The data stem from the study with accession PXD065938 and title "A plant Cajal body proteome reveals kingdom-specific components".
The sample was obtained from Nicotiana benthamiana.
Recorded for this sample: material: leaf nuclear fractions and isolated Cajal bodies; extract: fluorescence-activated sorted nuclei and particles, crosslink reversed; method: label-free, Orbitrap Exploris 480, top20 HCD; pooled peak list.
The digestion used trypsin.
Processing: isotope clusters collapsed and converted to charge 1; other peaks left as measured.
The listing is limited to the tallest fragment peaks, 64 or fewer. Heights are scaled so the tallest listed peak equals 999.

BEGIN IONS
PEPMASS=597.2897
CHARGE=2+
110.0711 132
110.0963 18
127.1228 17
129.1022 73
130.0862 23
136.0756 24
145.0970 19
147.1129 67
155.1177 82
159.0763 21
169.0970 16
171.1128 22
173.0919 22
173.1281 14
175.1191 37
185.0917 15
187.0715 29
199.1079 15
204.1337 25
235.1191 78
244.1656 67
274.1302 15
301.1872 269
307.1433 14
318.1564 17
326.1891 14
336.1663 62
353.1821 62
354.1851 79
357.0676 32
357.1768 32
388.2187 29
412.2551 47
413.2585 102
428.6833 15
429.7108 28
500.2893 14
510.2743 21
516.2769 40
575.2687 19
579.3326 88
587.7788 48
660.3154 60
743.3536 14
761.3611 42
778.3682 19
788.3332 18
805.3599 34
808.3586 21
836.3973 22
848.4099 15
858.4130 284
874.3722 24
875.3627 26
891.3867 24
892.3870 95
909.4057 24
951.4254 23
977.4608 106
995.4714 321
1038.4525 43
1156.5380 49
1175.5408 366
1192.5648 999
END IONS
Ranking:
#1 TPHPTPEVC[+57.0215]R (0.99)
Chemical formula: C50H80N16O16S | Precursor mass error: -0.9 ppm | Source protein: Uncharacterized protein LOC104218837 (LOC104218837, A0A1U7VZA6) | Position in protein: 388-397 | Measured neutral mass: 1192.565 Da | Order not fixed by the main ion series: T1-P2, P6-C9
Ion assignments: 175.1191 (y(1) +R); 660.3154 (y(5)); 761.3611 (y(6) +T); 858.4130 (y(7) +P); 429.7108 (y(7)^2+); 995.4714 (y(8) +H); 199.1079 (b(2) +TP); 336.1663 (b(3) +H); 743.3536 (y(6)-H2O); 977.4608 (y(8)-H2O); 318.1564 (b(3)-H2O); 171.1128 (a(2)); 110.0711 (Imm-H)